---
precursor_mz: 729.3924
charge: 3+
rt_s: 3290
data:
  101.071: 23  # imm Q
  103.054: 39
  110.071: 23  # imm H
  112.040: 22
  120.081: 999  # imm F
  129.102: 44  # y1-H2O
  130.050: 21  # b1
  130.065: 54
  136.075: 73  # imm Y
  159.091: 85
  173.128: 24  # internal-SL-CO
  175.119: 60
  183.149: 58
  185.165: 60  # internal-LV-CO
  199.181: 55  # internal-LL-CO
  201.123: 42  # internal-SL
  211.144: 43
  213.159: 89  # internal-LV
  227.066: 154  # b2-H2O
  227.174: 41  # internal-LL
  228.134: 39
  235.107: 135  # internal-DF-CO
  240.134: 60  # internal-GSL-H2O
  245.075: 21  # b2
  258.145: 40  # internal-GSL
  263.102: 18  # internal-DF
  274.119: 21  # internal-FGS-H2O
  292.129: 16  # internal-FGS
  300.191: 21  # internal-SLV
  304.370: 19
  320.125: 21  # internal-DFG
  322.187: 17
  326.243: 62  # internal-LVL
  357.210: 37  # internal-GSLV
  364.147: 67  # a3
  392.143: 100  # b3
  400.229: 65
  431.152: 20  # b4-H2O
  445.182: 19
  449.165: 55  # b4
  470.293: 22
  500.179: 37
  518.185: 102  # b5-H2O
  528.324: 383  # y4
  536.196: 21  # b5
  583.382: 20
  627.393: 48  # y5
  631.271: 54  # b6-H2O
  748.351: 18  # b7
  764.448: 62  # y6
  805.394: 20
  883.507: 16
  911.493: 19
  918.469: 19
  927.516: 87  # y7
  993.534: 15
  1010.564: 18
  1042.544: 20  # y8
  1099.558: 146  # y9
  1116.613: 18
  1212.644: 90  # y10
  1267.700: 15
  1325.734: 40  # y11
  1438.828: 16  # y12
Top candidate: [+42.0106]-SDFGSLVLLIGDYHVPQRK 0.99
Error: +1.0 ppm
Explained intensity: 82%
Protein match: Vacuolar protein sorting-associated protein 29 (PCOR1329_LOCUS26210, A0ABN9S4X0)
Observed mass: 2185.155 Da

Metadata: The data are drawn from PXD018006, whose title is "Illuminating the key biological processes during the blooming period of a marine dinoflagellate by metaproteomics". Derived from Prorocentrum donghaiense. Peptides were produced with trypsin as the protease. How were the spectra acquired? On Q Exactive HF, using HCD.